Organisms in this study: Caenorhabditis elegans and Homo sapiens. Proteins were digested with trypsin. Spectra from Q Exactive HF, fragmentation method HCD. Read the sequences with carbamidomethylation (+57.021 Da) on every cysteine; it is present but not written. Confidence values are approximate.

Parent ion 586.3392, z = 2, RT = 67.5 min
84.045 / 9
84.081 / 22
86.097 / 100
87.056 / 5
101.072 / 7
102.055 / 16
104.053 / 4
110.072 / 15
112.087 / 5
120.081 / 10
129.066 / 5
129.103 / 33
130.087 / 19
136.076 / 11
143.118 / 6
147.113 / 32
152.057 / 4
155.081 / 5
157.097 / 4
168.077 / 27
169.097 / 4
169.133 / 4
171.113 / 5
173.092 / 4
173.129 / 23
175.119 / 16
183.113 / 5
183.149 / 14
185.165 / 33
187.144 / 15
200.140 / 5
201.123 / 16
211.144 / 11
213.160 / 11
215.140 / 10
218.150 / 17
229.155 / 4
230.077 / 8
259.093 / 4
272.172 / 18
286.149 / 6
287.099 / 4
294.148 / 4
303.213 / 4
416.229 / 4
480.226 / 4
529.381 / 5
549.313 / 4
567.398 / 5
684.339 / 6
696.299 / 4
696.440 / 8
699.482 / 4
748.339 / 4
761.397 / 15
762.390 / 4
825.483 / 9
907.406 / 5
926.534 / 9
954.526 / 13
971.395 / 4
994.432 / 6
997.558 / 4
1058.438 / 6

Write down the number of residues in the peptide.
The peptide is 10 residues long.

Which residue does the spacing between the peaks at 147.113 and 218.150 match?
Observed difference: 71.037. Matching residue: alanine (A). Residue mass: 71.037.

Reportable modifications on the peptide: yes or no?
Nope.

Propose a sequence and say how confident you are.
- RLALLEEEAK: 0.99

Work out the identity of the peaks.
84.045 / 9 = immonium E-H2O
84.081 / 22 = immonium K-NH3
86.097 / 100 = immonium L/I
87.056 / 5 = n/a
101.072 / 7 = n/a
102.055 / 16 = immonium E
104.053 / 4 = n/a
110.072 / 15 = n/a
112.087 / 5 = immonium R-NH3
120.081 / 10 = n/a
129.066 / 5 = n/a
129.103 / 33 = y1-H2O
130.087 / 19 = y1-NH3
136.076 / 11 = n/a
143.118 / 6 = n/a
147.113 / 32 = y1
152.057 / 4 = n/a
155.081 / 5 = n/a
157.097 / 4 = n/a
168.077 / 27 = n/a
169.097 / 4 = n/a
169.133 / 4 = n/a
171.113 / 5 = n/a
173.092 / 4 = n/a
173.129 / 23 = n/a
175.119 / 16 = n/a
183.113 / 5 = n/a
183.149 / 14 = n/a
185.165 / 33 = n/a
187.144 / 15 = n/a
200.140 / 5 = y2-H2O
201.123 / 16 = y2-NH3
211.144 / 11 = n/a
213.160 / 11 = n/a
215.140 / 10 = n/a
218.150 / 17 = y2
229.155 / 4 = n/a
230.077 / 8 = n/a
259.093 / 4 = n/a
272.172 / 18 = n/a
286.149 / 6 = n/a
287.099 / 4 = n/a
294.148 / 4 = n/a
303.213 / 4 = n/a
416.229 / 4 = y7²⁺
480.226 / 4 = n/a
529.381 / 5 = n/a
549.313 / 4 = n/a
567.398 / 5 = b5
684.339 / 6 = n/a
696.299 / 4 = n/a
696.440 / 8 = b6
699.482 / 4 = n/a
748.339 / 4 = n/a
761.397 / 15 = n/a
762.390 / 4 = n/a
825.483 / 9 = b7
907.406 / 5 = n/a
926.534 / 9 = a8
954.526 / 13 = b8
971.395 / 4 = n/a
994.432 / 6 = n/a
997.558 / 4 = y9-H2O
1058.438 / 6 = n/a

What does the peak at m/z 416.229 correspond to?
The peak at m/z 416.229 comes from y7²⁺, that is, the last 7 residues (LLEEEAK), charge 2+.

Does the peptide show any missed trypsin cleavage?
The enzyme failed to cut after R1, giving a count of 1.

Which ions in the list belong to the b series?
b5, b6, b7 and b8.

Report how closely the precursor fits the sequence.
The deviation from the calculated m/z of 586.3377 is +2.6 ppm.